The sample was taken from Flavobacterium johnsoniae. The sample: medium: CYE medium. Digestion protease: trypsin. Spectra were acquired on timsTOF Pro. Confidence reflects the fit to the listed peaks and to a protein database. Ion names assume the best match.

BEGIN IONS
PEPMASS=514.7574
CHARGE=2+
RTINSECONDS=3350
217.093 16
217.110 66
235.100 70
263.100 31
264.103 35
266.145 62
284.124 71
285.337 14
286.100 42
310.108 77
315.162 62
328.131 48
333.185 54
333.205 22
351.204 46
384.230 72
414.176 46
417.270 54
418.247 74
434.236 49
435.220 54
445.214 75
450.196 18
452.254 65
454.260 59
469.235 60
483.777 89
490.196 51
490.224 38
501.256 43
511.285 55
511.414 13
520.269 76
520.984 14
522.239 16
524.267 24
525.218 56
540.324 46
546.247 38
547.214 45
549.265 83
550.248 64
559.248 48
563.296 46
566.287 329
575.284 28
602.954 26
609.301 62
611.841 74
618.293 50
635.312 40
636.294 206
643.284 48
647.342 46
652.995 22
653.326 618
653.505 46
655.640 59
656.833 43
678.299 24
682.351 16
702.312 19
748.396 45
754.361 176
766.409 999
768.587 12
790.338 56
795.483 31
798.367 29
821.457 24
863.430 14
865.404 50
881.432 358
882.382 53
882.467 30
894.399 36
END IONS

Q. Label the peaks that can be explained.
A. y3+ +FGK (351.20); y4+ +T (452.25); y5+ +N (566.29); y6+ +S (653.33); y7+ +L (766.41); y8+ +D (881.43); b2+ +FD (263.10); b6+ (678.30); b8+ +FG (882.38); y4-H2O+ (434.24); y4-NH3+ (435.22); y5-NH3+ (549.27); y6-H2O+ (635.31); y6-NH3+ (636.29); y7-H2O+ (748.40); y8-H2O+ (863.43); b4-H2O+ (445.21); b5-H2O+ (559.25); SNTF internal (450.20)

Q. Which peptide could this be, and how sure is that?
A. FDLSNTFGK
Confidence: 99%

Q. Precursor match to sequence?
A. Calc. m/z 514.7560, error +2.7 ppm.

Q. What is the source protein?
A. Iron complex outermembrane recepter protein (SAMN05444388_105210, A0A1M5P2F0), residues 459 to 467.

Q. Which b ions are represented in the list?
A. b2, b6 and b8.